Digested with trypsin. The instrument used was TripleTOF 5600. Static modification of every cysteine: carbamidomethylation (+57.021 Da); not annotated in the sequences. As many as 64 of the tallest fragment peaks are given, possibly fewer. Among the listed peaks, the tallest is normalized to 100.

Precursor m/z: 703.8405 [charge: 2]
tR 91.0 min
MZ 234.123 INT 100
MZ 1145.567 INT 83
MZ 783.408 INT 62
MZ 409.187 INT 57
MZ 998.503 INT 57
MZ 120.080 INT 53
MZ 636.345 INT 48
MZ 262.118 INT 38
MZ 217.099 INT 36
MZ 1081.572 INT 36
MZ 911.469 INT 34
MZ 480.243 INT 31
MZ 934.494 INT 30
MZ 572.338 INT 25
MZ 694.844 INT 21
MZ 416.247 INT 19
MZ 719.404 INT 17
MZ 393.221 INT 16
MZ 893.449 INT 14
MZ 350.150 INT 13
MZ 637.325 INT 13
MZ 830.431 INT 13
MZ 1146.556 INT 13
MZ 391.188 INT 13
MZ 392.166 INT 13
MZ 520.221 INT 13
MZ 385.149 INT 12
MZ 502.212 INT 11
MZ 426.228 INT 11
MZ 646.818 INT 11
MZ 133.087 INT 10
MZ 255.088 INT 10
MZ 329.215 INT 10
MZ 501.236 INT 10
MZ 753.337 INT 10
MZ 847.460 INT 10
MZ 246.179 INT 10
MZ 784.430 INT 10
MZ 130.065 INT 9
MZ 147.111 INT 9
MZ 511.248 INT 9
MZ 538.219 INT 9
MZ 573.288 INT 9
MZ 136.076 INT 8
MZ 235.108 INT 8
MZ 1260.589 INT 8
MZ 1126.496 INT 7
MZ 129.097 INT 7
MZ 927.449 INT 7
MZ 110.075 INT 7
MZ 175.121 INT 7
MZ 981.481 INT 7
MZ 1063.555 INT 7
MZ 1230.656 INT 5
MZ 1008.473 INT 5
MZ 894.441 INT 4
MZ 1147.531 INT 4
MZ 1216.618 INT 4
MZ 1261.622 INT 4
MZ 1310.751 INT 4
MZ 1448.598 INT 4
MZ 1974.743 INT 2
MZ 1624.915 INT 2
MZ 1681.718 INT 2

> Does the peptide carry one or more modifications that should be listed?
Yes, oxidation on M10.

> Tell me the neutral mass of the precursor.
Neutral mass = 2 × (m/z − 1.00728) = 1405.666 Da.

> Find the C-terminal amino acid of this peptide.
K = lysine.

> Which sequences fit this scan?
NFFSQFGVSM(ox)VK (confidence 99%)

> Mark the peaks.
m/z 120.08: immonium F
m/z 147.11: y1
m/z 217.10: FS-H2O internal
m/z 234.12: a2
m/z 235.11: FS internal
m/z 246.18: y2
m/z 262.12: b2
m/z 392.17: b3-NH3
m/z 393.22: y3
m/z 409.19: b3
m/z 416.25: y4-CH4SO
m/z 480.24: y4
m/z 572.34: y6-CH4SO
m/z 573.29: y10^2
m/z 636.35: y6
m/z 646.82: y11^2
m/z 694.84: prec-H2O^2
m/z 719.40: y7-CH4SO
m/z 753.34: b6-H2O
m/z 783.41: y7
m/z 893.45: y8-H2O
m/z 894.44: y8-NH3
m/z 911.47: y8
m/z 927.45: b8
m/z 934.49: y9-CH4SO
m/z 981.48: y9-NH3
m/z 998.50: y9
m/z 1081.57: y10-CH4SO
m/z 1145.57: y10
m/z 1260.59: b11

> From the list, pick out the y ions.
y1, y2, y3, y4, y6, y7, y8, y9, y10 and y11.

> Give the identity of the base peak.
Identity of m/z 234.123: a2 - the first 2 residues (NF), charge 1+, minus CO.

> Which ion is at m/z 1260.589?
m/z 1260.589 corresponds to b11, i.e. the first 11 residues (NFFSQFGVSMV), charge 1+.

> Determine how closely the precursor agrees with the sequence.
The error is -2.5 ppm, given a calculated m/z of 703.8423.